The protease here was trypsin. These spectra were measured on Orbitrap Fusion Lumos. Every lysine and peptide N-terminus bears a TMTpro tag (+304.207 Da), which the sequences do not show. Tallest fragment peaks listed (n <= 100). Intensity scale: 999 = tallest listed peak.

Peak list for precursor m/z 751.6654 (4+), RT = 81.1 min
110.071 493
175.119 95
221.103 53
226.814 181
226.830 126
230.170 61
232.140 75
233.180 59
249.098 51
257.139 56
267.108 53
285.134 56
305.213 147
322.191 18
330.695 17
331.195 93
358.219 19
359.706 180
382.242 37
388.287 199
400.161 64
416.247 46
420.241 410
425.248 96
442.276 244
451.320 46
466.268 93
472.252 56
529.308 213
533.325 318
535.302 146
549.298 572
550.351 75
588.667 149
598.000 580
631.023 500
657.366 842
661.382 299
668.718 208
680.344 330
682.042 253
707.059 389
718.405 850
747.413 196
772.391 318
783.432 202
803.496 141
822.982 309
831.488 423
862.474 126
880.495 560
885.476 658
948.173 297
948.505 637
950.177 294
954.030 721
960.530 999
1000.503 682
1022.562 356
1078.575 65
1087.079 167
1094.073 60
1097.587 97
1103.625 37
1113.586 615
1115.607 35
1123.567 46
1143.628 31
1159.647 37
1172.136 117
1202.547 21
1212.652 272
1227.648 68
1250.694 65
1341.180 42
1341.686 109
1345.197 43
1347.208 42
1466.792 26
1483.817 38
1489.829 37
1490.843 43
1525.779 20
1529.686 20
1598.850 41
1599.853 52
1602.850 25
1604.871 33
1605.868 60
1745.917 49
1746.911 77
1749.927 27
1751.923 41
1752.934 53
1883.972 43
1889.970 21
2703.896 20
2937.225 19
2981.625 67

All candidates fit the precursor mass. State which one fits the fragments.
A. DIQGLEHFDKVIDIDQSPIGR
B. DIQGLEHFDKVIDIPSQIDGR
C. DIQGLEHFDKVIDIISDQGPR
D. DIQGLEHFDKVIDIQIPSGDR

DIQGLEHFDKVIDIDQSPIGR (A). For the b and y ions, the match counts are 31 for A, 28 for B, 27 for C and 27 for D.

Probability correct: 0.99
Assigned peaks: 175.12 y1 | 232.14 y2 | 442.28 y4 | 529.31 y5 | 657.37 y6 | 772.39 y7 | 885.48 y8 | 1000.50 y9 | 1113.59 y10 | 1212.65 y11 | 822.98 y12(2+) | 880.50 y13(2+) | 954.03 y14(2+) | 1022.56 y15(2+) | 682.04 y15(3+) | 1087.08 y16(2+) | 1143.63 y17(2+) | 1172.14 y18(2+) | 420.24 b1 | 533.33 b2 | 661.38 b3 | 718.41 b4 | 831.49 b5 | 960.53 b6 | 1097.59 b7 | 549.30 b7(2+) | 680.34 b9(2+) | 598.00 b10(3+) | 631.02 b11(3+) | 668.72 b12(3+) | 707.06 b13(3+) | 425.25 y4-NH3 | 1078.58 y16-NH3(2+) | 803.50 a5 | 747.41 precursor-NH3(4+) | 249.10 internal EH-H2O | 257.14 internal HF-CO | 267.11 internal EH | 285.13 internal HF | 400.16 internal HFD | 110.07 immonium H | 305.21 intact tag